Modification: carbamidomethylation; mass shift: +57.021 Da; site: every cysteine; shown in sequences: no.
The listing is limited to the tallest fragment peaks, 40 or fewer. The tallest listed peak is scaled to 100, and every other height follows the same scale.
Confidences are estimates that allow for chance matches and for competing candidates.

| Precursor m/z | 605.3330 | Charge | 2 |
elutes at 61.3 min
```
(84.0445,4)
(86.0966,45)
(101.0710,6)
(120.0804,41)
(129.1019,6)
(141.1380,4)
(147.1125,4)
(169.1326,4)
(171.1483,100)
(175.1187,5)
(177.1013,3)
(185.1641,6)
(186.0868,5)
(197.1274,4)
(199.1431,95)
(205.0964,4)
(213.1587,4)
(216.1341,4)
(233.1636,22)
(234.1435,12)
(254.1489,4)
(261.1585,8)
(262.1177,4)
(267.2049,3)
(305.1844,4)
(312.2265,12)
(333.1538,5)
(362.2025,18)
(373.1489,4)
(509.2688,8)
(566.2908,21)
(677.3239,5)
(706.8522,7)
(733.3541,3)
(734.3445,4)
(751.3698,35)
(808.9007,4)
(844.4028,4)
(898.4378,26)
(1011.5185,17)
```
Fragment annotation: y1 +K at 147.1125 | y2 +S at 234.1435 | y3 +A at 305.1844 | y4 +G at 362.2025 | y5 +F at 509.2688 | y6 +G at 566.2908 | y8 +GQ at 751.3698 | y9 +F at 898.4378 | y10 +L at 1011.5185 | b2 +VV at 199.1431 | b3 +L at 312.2265 | y1-H2O at 129.1019 | y2-H2O at 216.1341 | y7-NH3 at 677.3239 | y8-H2O at 733.3541 | y8-NH3 at 734.3445 | a2 at 171.1483 | internal FG-CO at 177.1013 | internal VL-CO at 185.1641 | internal GQ at 186.0868 | internal FG at 205.0964 | internal VL at 213.1587 | internal LF-CO at 233.1636 | internal LF at 261.1585 | internal GFG at 262.1177 | internal FGQ at 333.1538 | immonium Q-NH3 at 84.0445 | immonium L/I at 86.0966 | immonium Q at 101.0710 | immonium F at 120.0804
Likeliest peptide: VVLFGQGFGASK
Est. probability: 99%
Not ruled out: none
Mods: none | Precursor mass error: -3.2 ppm | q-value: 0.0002 | Observed mass: 1208.651 Da

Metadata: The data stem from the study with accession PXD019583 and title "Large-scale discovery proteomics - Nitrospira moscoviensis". Sample origin: Nitrospira moscoviensis. The sample: run type: fraction series; strain: M-1; genome: NZ_CP011801.1; material: cells; medium: NOB mineral salts medium with nitrite; setting: membrane bioreactor, steady state; extract: soluble protein fraction, high pH reversed-phase fractionated; fraction: high pH fraction 7. Digestion was done with trypsin. Mass spectrometer used: Q Exactive.